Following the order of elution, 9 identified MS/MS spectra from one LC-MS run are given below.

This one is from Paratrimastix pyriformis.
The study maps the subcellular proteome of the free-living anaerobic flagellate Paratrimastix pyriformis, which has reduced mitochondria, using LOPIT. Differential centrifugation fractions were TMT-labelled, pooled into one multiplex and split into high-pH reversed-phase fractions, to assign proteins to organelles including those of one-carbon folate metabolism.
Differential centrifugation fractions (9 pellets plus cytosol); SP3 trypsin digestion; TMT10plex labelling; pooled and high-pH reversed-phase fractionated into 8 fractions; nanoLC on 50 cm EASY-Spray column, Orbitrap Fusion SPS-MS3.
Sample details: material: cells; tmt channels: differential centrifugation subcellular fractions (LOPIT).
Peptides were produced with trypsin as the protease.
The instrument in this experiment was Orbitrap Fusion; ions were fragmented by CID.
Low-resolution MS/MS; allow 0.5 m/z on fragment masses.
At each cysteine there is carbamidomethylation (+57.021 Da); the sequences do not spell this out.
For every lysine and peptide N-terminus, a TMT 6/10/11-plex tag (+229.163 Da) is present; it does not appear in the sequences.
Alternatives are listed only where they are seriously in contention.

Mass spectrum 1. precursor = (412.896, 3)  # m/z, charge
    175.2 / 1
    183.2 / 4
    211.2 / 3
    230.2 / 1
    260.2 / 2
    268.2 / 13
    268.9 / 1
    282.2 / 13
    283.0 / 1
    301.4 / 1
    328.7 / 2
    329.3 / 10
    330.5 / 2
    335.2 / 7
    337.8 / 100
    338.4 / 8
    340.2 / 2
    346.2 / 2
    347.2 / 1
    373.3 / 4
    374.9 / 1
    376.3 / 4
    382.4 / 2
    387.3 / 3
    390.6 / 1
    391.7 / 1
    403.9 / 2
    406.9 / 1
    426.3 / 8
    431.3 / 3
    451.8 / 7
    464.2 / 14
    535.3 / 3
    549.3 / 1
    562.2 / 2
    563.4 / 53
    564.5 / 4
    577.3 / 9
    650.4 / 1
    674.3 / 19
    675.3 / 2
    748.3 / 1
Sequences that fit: {"VPHPLECR": "99%"}
Molecular formula: C51[13C]4H90N15[15N]O14S; Explained intensity: 78%; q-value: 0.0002; From protein: Ubiquitin-like domain-containing protein (PAPYR_9788, A0ABQ8U7K2); Protein positions: 334-341
Fragment assignments: 282.2 (b3^2), 329.3 (b1), 335.2 (y2), 337.8 (y5^2), 387.3 (b5^2), 426.3 (b2), 451.8 (b6^2), 464.2 (y3), 535.3 (a3), 563.4 (b3), 564.5 (b3 M+1), 577.3 (y4), 674.3 (y5), 675.3 (y5 M+1)

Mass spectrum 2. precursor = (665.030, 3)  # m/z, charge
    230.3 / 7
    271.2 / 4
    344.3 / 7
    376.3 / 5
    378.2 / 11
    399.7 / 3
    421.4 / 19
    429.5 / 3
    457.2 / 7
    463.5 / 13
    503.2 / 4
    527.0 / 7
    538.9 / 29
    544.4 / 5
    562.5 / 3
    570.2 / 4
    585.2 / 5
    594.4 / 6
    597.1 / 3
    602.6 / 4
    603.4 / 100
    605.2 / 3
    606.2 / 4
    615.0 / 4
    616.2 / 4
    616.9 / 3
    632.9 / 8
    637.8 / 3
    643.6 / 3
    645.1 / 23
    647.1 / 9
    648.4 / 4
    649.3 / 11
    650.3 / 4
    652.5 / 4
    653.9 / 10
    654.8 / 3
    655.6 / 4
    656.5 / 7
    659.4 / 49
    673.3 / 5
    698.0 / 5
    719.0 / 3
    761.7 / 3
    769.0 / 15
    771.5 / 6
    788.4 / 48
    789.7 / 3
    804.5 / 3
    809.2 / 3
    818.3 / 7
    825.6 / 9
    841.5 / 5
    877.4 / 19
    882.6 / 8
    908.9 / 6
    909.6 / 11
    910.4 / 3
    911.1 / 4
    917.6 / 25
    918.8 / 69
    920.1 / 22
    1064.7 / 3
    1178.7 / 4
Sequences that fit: {"NISEDEFNRPVSK": "99%"}
Molecular formula: C81[13C]8H143N21[15N]2O28; Explained intensity: 41%; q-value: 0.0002; From protein: Katanin p60 ATPase-containing subunit A1 (KATNA1, A0ABQ8UK73); Protein positions: 526-538
Fragment assignments: 344.3 (b1), 376.3 (y1), 457.2 (b2), 463.5 (y2), 538.9 (y7^2), 562.5 (y3), 603.4 (y8^2), 656.5 (b4-17), 673.3 (b4), 769.0 (y11^2), 771.5 (b5-17), 788.4 (b5), 825.6 (y12^2), 917.6 (b6), 1064.7 (b7), 1178.7 (b8)

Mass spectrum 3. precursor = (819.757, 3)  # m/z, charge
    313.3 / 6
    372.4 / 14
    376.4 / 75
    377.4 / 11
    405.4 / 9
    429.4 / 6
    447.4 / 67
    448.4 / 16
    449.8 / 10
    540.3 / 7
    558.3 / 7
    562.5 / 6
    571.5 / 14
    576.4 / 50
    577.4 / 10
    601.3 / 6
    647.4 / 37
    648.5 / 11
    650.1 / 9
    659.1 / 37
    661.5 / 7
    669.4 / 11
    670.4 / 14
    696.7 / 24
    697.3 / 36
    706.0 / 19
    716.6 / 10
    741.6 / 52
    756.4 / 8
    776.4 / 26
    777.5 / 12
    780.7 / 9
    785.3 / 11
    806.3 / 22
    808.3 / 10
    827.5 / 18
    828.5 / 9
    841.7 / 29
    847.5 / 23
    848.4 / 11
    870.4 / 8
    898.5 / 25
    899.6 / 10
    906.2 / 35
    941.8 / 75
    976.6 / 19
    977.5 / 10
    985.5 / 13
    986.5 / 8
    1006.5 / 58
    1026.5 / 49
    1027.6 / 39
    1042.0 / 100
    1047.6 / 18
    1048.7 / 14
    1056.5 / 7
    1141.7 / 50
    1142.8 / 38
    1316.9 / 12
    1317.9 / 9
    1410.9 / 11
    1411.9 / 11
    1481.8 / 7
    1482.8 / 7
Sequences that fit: {"AAPAESAAQDPTAAEAEAEAK": "99%"}
Molecular formula: C98[13C]8H171N25[15N]2O39; Explained intensity: 77%; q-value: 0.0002; From protein: WW domain-containing protein (PAPYR_5035, A0ABQ8UL73); Protein positions: 491-511
Fragment assignments: 372.4 (b2), 376.4 (y1), 377.4 (y1 M+1), 429.4 (y2-18), 447.4 (y2), 448.4 (y2 M+1), 449.8 (b8^2), 540.3 (b4), 558.3 (y3-18), 562.5 (b10-18^2), 571.5 (b10^2), 576.4 (y3), 577.4 (y3 M+1), 601.3 (y10-18^2), 647.4 (y4), 648.5 (y4 M+1), 650.1 (y11-18^2), 659.1 (y11^2), 661.5 (b12-18^2), 669.4 (b5), 670.4 (b12^2), 706.0 (b13^2), 716.6 (y12^2), 741.6 (b14^2), 756.4 (b6), 776.4 (y5), 777.5 (y5 M+1), 780.7 (y13^2), 806.3 (b15^2), 827.5 (b7), 828.5 (b7 M+1), 841.7 (b16^2), 847.5 (y6), 848.4 (y6 M+1), 870.4 (a8), 898.5 (b8), 899.6 (b8 M+1), 906.2 (b17^2), 941.8 (b18^2), 976.6 (y7), 977.5 (y7 M+1), 1026.5 (b9), 1027.6 (b9 M+1), 1047.6 (y8), 1048.7 (y8 M+1), 1141.7 (b10), 1142.8 (b10 M+1), 1481.8 (b14), 1482.8 (b14 M+1)

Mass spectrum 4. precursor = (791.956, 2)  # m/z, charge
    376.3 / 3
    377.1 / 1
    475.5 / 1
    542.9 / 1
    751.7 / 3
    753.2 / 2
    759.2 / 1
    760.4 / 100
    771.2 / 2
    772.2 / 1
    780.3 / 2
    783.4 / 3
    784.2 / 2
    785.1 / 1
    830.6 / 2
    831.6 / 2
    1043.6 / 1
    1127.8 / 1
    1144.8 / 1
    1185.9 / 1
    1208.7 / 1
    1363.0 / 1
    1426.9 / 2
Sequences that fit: {"YM[Oxidation]NVGANLVK": "90%"}
Molecular formula: C65[13C]8H121N15[15N]2O19S; Explained intensity: 3%; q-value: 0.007; From protein: Chaperonin 60 (PAPYR_10635, B0F464); Protein positions: 81-90
Fragment assignments: 376.3 (y1), 377.1 (y1 M+1)

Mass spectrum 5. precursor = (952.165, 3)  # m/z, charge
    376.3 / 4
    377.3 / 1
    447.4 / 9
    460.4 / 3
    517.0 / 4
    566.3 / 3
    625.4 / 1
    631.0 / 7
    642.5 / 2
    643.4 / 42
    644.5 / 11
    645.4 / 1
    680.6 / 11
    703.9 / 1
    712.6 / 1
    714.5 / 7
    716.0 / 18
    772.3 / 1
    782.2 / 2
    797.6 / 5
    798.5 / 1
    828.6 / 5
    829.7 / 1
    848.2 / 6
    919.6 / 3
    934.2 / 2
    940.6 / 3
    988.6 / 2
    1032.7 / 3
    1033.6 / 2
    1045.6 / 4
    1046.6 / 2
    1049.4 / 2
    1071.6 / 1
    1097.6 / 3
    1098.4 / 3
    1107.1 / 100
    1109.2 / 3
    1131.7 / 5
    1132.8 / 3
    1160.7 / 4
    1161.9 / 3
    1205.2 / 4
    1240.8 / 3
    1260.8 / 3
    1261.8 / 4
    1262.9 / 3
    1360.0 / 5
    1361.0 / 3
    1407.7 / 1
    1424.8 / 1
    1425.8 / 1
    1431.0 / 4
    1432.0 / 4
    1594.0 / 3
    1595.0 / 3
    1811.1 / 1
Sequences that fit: {"AAQTGNFLVEVAYTDGCNAPVAK": "99%"}
Molecular formula: C120[13C]8H202N30[15N]2O39S; Explained intensity: 54%; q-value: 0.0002; From protein: Membrane-associated protein (PAPYR_1043, A0ABQ8UVC9); Protein positions: 1055-1077
Fragment assignments: 376.3 (y1), 377.3 (y1 M+1), 447.4 (y2), 643.4 (y4), 644.5 (y4 M+1), 680.6 (b11^2), 714.5 (y5), 716.0 (b12^2), 797.6 (b13^2), 828.6 (y6), 829.7 (y6 M+1), 848.2 (b14^2), 919.6 (b7), 934.2 (b16^2), 988.6 (y7), 1032.7 (b8), 1033.6 (b8 M+1), 1045.6 (y8), 1046.6 (y8 M+1), 1097.6 (b19-18^2), 1131.7 (b9), 1132.8 (b9 M+1), 1160.7 (y9), 1161.9 (y9 M+1), 1260.8 (b10), 1261.8 (y10), 1262.9 (y10 M+1), 1424.8 (y11), 1425.8 (y11 M+1), 1431.0 (b12), 1432.0 (b12 M+1), 1594.0 (b13), 1595.0 (b13 M+1)

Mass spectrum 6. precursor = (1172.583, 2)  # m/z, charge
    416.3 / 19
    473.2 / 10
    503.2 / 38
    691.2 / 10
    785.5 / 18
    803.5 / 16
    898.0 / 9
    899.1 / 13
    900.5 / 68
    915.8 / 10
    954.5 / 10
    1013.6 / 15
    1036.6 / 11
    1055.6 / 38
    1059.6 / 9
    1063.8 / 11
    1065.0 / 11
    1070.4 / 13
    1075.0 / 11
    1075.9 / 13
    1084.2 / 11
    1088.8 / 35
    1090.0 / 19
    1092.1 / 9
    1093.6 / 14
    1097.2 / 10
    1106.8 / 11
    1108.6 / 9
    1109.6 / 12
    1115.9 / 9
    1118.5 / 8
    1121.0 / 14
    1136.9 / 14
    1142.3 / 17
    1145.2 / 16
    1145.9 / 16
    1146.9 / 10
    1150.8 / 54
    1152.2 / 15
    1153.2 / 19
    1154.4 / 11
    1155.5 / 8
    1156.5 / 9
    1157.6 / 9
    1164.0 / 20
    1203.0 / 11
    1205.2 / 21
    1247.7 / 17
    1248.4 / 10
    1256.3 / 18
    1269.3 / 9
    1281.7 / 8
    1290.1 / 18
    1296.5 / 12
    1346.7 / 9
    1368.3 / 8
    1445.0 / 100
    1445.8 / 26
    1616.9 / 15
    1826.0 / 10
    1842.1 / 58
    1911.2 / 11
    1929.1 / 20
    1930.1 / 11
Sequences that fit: {"WSPQGDYLLTCTNTGVFR": "90%"}
Molecular formula: C102[13C]4H159N26[15N]O31S; Explained intensity: 41%; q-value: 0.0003; From protein: Aladin (PAPYR_3242, A0ABQ8UN41); Protein positions: 568-585
Fragment assignments: 416.3 (b1), 503.2 (b2), 785.5 (b5), 900.5 (b6), 954.5 (y8), 1055.6 (y9), 1063.8 (b7), 1164.0 (prec-18^2), 1281.7 (y11), 1445.0 (y12), 1445.8 (y12 M+1), 1616.9 (y14), 1842.1 (y16), 1929.1 (y17), 1930.1 (y17 M+1)

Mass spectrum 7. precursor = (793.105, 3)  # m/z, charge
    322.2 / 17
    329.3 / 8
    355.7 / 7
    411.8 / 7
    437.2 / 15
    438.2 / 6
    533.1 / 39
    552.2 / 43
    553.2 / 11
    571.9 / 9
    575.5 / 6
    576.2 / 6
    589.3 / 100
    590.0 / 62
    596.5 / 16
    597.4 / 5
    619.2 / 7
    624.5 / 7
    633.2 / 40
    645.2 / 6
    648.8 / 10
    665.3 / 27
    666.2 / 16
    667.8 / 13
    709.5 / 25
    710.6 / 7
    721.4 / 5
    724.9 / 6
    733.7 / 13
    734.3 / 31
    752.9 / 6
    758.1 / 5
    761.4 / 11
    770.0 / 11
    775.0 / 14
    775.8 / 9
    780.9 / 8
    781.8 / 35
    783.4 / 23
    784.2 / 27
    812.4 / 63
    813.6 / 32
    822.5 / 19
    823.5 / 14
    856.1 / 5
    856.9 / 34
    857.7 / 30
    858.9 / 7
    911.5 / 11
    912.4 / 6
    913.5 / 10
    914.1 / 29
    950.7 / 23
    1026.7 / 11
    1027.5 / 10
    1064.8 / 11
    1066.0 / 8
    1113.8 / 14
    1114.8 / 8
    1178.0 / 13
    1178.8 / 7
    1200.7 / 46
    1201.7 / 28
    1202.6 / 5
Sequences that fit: {"VGPILLQNISSDVFIDDFR": "99%"}
Molecular formula: C106[13C]4H174N25[15N]O32; Explained intensity: 64%; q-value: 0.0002; From protein: Dynein intermediate chain 2 (PAPYR_2224, A0ABQ8UPV8); Protein positions: 109-127
Fragment assignments: 322.2 (y2), 329.3 (b1), 437.2 (y3), 438.2 (y3 M+1), 533.1 (b8^2), 552.2 (y4), 553.2 (y4 M+1), 589.3 (b9^2), 596.5 (b4), 597.4 (b4 M+1), 633.2 (b10^2), 665.3 (y5), 709.5 (b5), 710.6 (b5 M+1), 724.9 (b12-18^2), 734.3 (b12^2), 783.4 (b13^2), 812.4 (y6), 813.6 (y6 M+1), 822.5 (b6), 856.9 (b14^2), 911.5 (y7), 912.4 (y7 M+1), 913.5 (b15^2), 950.7 (b7), 1026.7 (y8), 1064.8 (b8), 1066.0 (b8 M+1), 1178.0 (b9), 1178.8 (b9 M+1), 1200.7 (y10), 1201.7 (y10 M+1)

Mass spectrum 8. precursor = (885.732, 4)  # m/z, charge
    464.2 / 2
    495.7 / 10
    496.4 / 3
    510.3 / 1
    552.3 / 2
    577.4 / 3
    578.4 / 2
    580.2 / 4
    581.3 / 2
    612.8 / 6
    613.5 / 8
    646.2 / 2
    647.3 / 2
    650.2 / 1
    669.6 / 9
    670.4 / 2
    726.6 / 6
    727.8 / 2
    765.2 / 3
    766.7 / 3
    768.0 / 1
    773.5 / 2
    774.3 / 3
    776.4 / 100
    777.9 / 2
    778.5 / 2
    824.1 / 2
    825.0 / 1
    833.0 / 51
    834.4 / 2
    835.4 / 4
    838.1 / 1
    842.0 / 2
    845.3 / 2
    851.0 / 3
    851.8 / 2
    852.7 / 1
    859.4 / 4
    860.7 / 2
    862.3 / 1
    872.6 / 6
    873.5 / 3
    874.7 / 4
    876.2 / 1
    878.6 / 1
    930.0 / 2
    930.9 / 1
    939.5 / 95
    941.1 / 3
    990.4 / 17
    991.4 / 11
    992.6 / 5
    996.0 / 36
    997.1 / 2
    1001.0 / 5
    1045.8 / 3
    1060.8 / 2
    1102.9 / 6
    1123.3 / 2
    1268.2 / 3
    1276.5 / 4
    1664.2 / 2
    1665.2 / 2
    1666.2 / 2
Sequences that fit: {"TLLTDVPLAALNVLPPPPAADQLPQDADSMAR": "90%"}
Molecular formula: C154[13C]4H260N39[15N]O49S; Explained intensity: 44%; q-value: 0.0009; From protein: U-box domain-containing protein (PAPYR_4097, A0ABQ8UQ88); Protein positions: 750-781
Fragment assignments: 495.7 (y9^2), 669.6 (b11^2), 765.2 (y7), 776.4 (b13^2), 833.0 (y16-18^2 or b14^2), 872.6 (b6), 873.5 (b6 M+1), 990.4 (y9), 991.4 (y9 M+1)

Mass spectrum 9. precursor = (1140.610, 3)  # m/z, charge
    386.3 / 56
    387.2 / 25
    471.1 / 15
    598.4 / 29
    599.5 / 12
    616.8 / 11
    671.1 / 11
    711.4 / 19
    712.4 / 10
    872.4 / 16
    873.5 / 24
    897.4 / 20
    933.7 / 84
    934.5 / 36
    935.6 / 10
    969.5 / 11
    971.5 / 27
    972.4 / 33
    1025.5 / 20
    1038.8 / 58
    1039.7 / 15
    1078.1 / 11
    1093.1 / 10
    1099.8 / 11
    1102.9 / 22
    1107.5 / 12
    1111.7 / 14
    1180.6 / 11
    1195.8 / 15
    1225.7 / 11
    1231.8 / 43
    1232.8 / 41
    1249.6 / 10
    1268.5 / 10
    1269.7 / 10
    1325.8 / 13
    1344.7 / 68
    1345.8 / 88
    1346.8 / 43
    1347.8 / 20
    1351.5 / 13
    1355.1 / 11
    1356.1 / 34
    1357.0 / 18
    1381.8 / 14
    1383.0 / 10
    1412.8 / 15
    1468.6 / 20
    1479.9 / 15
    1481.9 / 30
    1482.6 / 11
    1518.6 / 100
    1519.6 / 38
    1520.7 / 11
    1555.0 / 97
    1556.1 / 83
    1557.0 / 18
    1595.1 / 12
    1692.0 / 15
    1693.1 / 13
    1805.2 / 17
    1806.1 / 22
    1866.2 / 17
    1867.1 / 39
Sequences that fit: {"LEAEEAVMELPIPTGQSAEGLQWLLVNPR": "90%"}
Molecular formula: C150[13C]4H248N37[15N]O47S; Explained intensity: 47%; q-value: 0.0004; From protein: Aminopeptidase M1-D (PAPYR_6207, A0ABQ8UFP6); Protein positions: 553-581
Fragment assignments: 386.3 (y3), 598.4 (y5), 599.5 (y5 M+1), 711.4 (y6), 712.4 (y6 M+1), 872.4 (b6), 897.4 (y7), 933.7 (y17^2), 969.5 (b16^2), 971.5 (b7), 1025.5 (y8), 1038.8 (y19^2), 1102.9 (b8), 1195.8 (y10), 1231.8 (b9), 1232.8 (b9 M+1), 1344.7 (b10), 1355.1 (b23^2), 1468.6 (b25^2), 1482.6 (y13), 1555.0 (b12), 1556.1 (b12 M+1), 1866.2 (y17)